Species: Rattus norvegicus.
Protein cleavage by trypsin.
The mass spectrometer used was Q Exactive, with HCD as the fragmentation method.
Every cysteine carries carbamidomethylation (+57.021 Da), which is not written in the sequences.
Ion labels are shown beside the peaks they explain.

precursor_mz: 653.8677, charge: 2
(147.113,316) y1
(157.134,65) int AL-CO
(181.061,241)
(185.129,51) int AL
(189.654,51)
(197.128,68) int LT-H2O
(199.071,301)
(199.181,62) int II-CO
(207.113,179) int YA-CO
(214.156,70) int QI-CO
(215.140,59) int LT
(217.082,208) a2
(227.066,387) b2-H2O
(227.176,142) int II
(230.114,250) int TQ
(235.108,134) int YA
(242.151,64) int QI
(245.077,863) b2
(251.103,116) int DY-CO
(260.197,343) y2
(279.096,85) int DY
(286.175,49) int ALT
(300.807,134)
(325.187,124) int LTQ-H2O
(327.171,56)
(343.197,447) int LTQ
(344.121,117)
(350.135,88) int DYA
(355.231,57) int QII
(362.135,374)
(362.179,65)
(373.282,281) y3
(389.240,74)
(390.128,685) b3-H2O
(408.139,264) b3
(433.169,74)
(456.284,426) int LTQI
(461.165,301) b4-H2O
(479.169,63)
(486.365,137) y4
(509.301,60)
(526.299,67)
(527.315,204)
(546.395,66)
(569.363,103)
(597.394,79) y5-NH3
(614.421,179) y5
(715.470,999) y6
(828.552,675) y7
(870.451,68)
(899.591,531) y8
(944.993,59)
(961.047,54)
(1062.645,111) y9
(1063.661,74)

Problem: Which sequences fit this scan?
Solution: EDYALTQIILK (prob. 0.99)

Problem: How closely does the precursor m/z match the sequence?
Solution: Calculated m/z: 653.8663; error: +2.2 ppm.

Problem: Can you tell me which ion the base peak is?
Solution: m/z 715.470 is labelled y6, which refers to the last 6 residues (TQIILK), charge 1+.

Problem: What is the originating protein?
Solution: Kynurenine formamidase (Afmid, M0RC77), residues 290 to 300.

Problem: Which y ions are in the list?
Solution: y1, y2, y3, y4, y5, y6, y7, y8 and y9.